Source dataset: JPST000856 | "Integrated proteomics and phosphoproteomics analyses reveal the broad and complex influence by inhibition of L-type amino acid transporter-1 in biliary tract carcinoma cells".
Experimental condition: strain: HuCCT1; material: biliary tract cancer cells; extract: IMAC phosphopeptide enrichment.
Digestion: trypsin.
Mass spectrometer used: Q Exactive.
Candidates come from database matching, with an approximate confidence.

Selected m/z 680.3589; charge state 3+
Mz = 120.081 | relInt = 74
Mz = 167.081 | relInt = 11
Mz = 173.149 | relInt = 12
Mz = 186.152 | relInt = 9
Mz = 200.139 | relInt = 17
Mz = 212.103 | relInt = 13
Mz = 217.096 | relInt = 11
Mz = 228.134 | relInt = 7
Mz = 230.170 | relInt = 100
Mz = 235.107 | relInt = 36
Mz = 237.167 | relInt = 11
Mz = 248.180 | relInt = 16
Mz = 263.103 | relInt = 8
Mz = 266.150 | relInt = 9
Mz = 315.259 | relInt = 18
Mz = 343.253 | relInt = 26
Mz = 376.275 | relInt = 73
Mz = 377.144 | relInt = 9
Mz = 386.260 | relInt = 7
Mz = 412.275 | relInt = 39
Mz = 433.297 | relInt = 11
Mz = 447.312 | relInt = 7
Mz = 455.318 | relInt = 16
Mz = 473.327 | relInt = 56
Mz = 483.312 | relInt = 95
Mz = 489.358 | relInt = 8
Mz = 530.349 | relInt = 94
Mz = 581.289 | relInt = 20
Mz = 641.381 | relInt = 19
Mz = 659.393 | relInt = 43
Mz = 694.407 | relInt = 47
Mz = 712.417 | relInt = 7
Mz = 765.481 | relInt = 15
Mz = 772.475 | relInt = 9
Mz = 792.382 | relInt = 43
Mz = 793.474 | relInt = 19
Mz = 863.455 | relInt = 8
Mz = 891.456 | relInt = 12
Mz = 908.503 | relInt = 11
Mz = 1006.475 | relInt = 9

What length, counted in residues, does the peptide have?
Residue count: 14.

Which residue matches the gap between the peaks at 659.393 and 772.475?
Spacing 113.082 -> leucine or isoleucine (L/I), residue mass 113.084.

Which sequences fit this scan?
(tmt)-IS(ph)APNVDFNLEGPK(tmt) (firm)

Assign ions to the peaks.
120.081 -> immonium F, 200.139 -> int NL-CO, 212.103 -> int PN, 228.134 -> int NL, 230.170 -> cleaved tag, 235.107 -> int DF-CO, 237.167 -> y2²⁺, 263.103 -> int DF, 315.259 -> a1, 343.253 -> b1, 376.275 -> y1, 377.144 -> int DFN, 412.275 -> b2-H3PO4, 455.318 -> y2-H2O, 473.327 -> y2, 483.312 -> b3-H3PO4, 530.349 -> y3, 581.289 -> b3, 641.381 -> y4-H2O, 659.393 -> y4, 694.407 -> b5-H3PO4, 772.475 -> y5, 792.382 -> b5, 793.474 -> b6-H3PO4, 863.455 -> a6, 891.456 -> b6, 908.503 -> b7-H3PO4, 1006.475 -> b7